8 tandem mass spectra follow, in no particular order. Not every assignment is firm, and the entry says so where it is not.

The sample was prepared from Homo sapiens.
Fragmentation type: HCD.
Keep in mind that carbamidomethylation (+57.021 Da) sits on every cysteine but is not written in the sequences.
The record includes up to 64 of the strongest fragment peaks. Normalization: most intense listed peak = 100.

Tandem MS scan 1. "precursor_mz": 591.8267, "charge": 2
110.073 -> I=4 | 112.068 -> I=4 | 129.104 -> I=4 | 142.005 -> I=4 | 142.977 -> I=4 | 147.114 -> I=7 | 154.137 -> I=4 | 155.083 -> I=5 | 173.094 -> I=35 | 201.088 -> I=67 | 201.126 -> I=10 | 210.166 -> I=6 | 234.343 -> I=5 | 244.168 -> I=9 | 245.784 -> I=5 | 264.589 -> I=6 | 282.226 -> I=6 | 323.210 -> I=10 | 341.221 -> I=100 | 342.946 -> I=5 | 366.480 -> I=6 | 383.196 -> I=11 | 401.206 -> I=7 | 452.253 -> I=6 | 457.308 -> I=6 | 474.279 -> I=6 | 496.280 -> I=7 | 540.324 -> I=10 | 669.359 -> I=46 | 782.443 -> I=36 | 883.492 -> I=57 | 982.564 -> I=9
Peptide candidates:
- AQ(+0.98)VTIEAQPPK	high
Molecular formula: C52H87N13O18; Explained intensity: 85%; Order not fixed by the main ion series: A1-Q2, A7-Q8
Ion assignments: 129.104 y1-H2O; 147.114 y1; 173.094 a2; 201.088 b2; 201.126 internal-VT; 244.168 y2; 323.210 y3-H2O; 341.221 y3; 383.196 b4-H2O; 401.206 b4; 452.253 y4-NH3; 496.280 b5-H2O; 540.324 y5; 669.359 y6; 782.443 y7; 883.492 y8; 982.564 y9

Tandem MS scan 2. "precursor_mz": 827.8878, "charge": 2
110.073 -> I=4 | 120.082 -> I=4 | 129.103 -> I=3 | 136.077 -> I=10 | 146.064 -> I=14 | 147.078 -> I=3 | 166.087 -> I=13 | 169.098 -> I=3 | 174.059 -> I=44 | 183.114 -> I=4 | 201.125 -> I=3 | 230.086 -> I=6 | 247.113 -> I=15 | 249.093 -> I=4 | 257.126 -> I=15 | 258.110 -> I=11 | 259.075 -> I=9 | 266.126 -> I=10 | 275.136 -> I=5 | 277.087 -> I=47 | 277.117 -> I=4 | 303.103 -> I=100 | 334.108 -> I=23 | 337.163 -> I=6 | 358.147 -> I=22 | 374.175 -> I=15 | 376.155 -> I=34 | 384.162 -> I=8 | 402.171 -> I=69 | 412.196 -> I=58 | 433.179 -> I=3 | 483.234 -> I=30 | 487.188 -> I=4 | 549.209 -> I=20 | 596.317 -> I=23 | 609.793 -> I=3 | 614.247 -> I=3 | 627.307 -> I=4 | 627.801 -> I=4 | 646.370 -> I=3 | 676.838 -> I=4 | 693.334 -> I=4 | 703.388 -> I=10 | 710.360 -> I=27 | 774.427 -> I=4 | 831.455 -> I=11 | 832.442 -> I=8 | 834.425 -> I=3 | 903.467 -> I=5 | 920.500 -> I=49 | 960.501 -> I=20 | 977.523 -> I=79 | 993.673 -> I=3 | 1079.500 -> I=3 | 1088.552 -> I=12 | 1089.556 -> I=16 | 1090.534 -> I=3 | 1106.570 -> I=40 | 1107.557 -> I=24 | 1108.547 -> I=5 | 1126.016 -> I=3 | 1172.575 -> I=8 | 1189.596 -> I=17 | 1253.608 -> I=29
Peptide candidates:
- (+42.01)-MEVM(+15.99)EGPLNLAHQQ	high
Molecular formula: C69H111N19O24S2; Explained intensity: 86%; Order not fixed by the main ion series: P7-L8
Ion assignments: 110.073 immonium H; 146.064 a1; 147.078 y1; 174.059 b1; 247.113 internal-VM(+15.99); 249.093 internal-M(+15.99)E-CO; 257.126 y2-H2O; 258.110 y2-NH3; 259.075 internal-M(+15.99)E-H2O; 266.126 internal-HQ; 275.136 y2; 277.087 internal-M(+15.99)E; 303.103 b2; 334.108 internal-M(+15.99)EG; 337.163 internal-AHQ; 358.147 internal-EVM(+15.99)-H2O; 374.175 a3; 376.155 internal-EVM(+15.99); 384.162 b3-H2O; 402.171 b3; 412.196 y3; 433.179 internal-VM(+15.99)EG; 483.234 y4; 549.209 b4; 596.317 y5; 627.307 y11^2; 646.370 internal-PLNLAH; 676.838 y12^2; 693.334 y6-NH3; 710.360 y6; 903.467 y8-NH3; 920.500 y8; 960.501 y9-NH3; 977.523 y9; 1088.552 y10-H2O; 1089.556 y10-H2O iso1; 1106.570 y10; 1108.547 b10-CH4SO; 1189.596 y11-CH4SO; 1253.608 y11

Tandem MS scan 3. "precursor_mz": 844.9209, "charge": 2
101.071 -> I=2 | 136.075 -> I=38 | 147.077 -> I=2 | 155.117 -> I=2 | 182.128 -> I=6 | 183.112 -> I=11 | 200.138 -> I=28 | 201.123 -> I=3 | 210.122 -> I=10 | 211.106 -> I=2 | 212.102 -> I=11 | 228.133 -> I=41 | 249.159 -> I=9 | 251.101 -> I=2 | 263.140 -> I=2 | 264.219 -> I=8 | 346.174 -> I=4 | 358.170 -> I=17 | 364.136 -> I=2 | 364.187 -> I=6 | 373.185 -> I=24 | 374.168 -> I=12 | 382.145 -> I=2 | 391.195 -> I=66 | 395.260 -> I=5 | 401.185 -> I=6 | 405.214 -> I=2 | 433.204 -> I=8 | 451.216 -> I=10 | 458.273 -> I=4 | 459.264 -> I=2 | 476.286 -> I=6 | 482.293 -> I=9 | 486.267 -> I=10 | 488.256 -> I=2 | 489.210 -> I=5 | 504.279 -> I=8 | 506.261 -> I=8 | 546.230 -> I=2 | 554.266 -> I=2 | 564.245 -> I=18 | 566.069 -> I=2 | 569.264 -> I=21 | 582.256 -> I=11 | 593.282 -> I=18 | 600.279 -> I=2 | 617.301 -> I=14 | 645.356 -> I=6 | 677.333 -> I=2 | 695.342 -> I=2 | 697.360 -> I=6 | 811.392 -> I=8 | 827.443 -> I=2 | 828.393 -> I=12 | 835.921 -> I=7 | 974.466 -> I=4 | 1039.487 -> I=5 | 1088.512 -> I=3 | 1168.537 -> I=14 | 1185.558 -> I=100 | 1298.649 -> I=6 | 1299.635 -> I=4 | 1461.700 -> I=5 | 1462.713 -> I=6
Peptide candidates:
- QVYIPNYNKPNPNQ	high
Molecular formula: C76H113N21O23; Explained intensity: 72%; Order not fixed by the main ion series: Q1-V2, Y7-N8, P10-N11, P12-N13
Ion assignments: 101.071 a1; 136.075 immonium Y; 147.077 y1; 200.138 a2; 210.122 b2-H2O; 211.106 b2-NH3; 212.102 internal-PN; 228.133 b2; 263.140 internal-VY; 358.170 y3; 373.185 b3-H2O; 374.168 b3-NH3; 391.195 b3; 476.286 a4; 486.267 b4-H2O; 489.210 internal-PNYN; 504.279 b4; 569.264 y5; 593.282 y10^2; 617.301 internal-PNYNK; 697.360 y6; 835.921 precursor-H2O^2; 974.466 y8; 1088.512 y9; 1168.537 y10-NH3; 1185.558 y10; 1298.649 y11; 1461.700 y12; 1462.713 y12 iso1

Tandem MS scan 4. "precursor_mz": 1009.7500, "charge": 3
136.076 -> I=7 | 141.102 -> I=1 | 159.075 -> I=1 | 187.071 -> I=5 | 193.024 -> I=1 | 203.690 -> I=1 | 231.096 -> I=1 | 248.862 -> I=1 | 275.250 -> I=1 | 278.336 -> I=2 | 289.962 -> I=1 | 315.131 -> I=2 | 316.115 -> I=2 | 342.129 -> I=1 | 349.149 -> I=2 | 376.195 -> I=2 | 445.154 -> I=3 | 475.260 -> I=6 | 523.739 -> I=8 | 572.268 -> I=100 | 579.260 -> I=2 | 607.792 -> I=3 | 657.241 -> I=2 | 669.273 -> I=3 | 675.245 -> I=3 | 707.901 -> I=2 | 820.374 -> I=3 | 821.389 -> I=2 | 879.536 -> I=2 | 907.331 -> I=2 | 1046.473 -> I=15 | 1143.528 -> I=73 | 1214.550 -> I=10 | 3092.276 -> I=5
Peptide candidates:
- GEEETENNDSETAENYAPPETEDVSNR picked at isotope +1	medium
- GEEETENN(+0.98)DSETAENYAPPETEDVSNR	very low
- GEEETEN(+0.98)NDSETAENYAPPETEDVSNR	very low
- GEEETENNDSETAEN(+0.98)YAPPETEDVSNR	very low
Ion assignments (first sequence): 136.076 immonium Y; 159.075 a2; 187.071 b2; 231.096 internal-ET; 315.131 internal-AEN; 316.115 b3; 349.149 internal-NYA; 376.195 y3; 445.154 b4; 475.260 y4; 523.739 y9^2; 572.268 y10^2; 607.792 y11^2; 657.241 b6-H2O; 669.273 internal-PPETED; 675.245 b6; 820.374 y7; 1046.473 y9; 1143.528 y10; 1214.550 y11

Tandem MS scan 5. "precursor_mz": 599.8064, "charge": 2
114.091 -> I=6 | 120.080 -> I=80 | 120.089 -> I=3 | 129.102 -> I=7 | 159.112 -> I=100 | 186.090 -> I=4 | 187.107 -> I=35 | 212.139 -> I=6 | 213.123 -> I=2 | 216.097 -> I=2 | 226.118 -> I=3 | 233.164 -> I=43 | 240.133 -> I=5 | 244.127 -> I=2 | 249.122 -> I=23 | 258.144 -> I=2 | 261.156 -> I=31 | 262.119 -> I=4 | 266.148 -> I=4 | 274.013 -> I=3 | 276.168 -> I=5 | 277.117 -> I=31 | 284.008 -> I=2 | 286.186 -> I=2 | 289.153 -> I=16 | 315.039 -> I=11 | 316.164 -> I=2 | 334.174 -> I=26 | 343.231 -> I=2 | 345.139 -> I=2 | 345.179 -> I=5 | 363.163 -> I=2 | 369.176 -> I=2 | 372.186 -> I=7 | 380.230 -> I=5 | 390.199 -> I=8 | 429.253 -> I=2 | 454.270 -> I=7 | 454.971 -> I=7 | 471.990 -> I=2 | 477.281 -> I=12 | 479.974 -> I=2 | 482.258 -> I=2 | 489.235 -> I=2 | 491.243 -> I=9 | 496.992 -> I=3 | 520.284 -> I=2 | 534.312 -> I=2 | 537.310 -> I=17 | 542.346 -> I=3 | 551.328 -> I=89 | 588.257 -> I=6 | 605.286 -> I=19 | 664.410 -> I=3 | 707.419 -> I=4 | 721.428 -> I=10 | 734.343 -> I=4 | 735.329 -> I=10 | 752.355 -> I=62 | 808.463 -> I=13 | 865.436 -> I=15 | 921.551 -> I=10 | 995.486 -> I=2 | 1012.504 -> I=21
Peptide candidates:
- SVFLFNTENK	high
Molecular formula: C55H83N13O17; Explained intensity: 55%; Order not fixed by the main ion series: S1-V2, N9-K10
Ion assignments: 120.080 immonium F; 129.102 y1-H2O; 159.112 a2; 187.107 b2; 216.097 internal-NT; 244.127 y2-NH3; 261.156 y2; 262.119 internal-FN; 316.164 b3-H2O; 334.174 b3; 345.139 internal-NTE; 363.163 internal-FNT; 372.186 y3-H2O; 390.199 y3; 429.253 b4-H2O; 491.243 y4; 588.257 y5-NH3; 605.286 y5; 734.343 y6-H2O; 735.329 y6-NH3; 752.355 y6; 865.436 y7; 995.486 y8-NH3; 1012.504 y8

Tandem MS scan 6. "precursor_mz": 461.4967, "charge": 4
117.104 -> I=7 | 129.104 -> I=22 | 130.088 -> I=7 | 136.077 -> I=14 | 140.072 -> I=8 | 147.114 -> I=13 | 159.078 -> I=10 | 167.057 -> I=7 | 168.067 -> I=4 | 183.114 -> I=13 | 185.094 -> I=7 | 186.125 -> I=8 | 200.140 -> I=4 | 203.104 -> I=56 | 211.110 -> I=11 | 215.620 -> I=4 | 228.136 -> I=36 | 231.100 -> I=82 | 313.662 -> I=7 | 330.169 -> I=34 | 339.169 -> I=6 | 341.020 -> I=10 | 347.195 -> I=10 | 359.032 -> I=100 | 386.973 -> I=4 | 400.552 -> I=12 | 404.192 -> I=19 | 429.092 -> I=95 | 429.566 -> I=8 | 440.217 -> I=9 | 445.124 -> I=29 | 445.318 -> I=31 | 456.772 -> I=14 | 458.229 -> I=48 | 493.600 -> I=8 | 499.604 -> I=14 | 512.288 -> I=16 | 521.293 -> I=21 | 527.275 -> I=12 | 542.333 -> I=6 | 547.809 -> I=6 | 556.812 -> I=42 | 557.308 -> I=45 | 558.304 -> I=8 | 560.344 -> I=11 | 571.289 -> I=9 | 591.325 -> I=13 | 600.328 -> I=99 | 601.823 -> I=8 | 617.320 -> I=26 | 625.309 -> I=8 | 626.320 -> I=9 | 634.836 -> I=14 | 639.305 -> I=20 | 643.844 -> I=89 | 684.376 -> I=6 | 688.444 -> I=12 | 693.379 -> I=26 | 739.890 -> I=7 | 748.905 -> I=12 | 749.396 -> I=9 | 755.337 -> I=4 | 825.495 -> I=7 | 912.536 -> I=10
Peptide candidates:
- TEVQVSSAESHKDLGKK	high
Molecular formula: C77H131N23O29; Explained intensity: 59%; Order not fixed by the main ion series: T1-E2, L14-K16
Ion assignments: 129.104 y1-H2O; 130.088 y1-NH3; 147.114 y1; 159.078 internal-SA; 186.125 internal-GK; 200.140 internal-VQ-CO; 203.104 a2; 228.136 internal-VQ; 231.100 b2; 330.169 b3; 400.552 y11^3; 429.566 y12^3; 440.217 b4-H2O; 445.318 y4; 456.772 y8^2; 458.229 b4; 512.288 y9-H2O^2; 521.293 y9^2; 542.333 y5-H2O; 547.809 y10-H2O^2; 556.812 y10^2; 560.344 y5; 591.325 y11-H2O^2; 600.328 y11^2; 626.320 b6-H2O; 634.836 y12-H2O^2; 643.844 y12^2; 684.376 y13-H2O^2; 688.444 y6; 693.379 y13^2; 825.495 y7; 912.536 y8

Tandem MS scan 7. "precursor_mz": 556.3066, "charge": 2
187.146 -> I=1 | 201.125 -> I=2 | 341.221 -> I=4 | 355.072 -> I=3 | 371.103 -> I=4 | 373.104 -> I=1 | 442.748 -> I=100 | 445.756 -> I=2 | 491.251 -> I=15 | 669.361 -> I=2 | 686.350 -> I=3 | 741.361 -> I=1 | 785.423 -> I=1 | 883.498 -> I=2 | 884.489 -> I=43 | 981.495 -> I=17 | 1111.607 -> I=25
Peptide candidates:
- Q(+0.98)VTIEAQPPK	fairly high
Molecular formula: C49H82N12O17; Explained intensity: 16%; Order not fixed by the main ion series: Q1-V2, T3-I4, E5-Q7, P8-K10
Ion assignments: 201.125 a2; 341.221 y3; 669.361 y6; 883.498 y8; 1111.607 precursor

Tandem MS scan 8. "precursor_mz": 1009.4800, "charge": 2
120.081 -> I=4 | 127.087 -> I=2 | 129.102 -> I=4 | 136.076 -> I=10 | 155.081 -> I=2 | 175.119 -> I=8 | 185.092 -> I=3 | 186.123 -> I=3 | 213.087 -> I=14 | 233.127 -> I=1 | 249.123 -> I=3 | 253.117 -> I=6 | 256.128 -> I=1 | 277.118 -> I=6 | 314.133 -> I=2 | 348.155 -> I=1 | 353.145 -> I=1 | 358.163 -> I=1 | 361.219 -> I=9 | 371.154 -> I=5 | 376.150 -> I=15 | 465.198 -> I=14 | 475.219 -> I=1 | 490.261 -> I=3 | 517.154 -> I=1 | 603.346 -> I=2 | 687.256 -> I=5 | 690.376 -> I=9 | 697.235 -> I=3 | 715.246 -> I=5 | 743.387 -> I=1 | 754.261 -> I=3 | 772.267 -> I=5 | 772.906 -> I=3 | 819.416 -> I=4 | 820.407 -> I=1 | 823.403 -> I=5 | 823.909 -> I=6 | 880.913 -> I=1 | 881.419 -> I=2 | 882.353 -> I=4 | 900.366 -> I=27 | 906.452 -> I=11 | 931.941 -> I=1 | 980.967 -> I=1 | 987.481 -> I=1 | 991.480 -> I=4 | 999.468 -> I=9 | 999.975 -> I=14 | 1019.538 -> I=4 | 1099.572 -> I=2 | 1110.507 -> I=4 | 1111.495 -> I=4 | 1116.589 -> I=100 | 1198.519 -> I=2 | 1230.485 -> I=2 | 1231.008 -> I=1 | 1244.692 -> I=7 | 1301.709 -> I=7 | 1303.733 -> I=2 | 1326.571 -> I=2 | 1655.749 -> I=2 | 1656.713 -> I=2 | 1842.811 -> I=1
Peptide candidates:
- PTDCGWGKPISESLESVR	fairly high
Molecular formula: C86H136N24O30S; Explained intensity: 44%; Order not fixed by the main ion series: P1-D3, G5-W6, S16-V17
Ion assignments: 175.119 y1; 186.123 internal-GK; 314.133 b3; 361.219 y3; 490.261 y4; 603.346 y5; 690.376 y6; 772.906 y14^2; 819.416 y7; 906.452 y8; 1019.538 y9; 1116.589 y10; 1244.692 y11; 1301.709 y12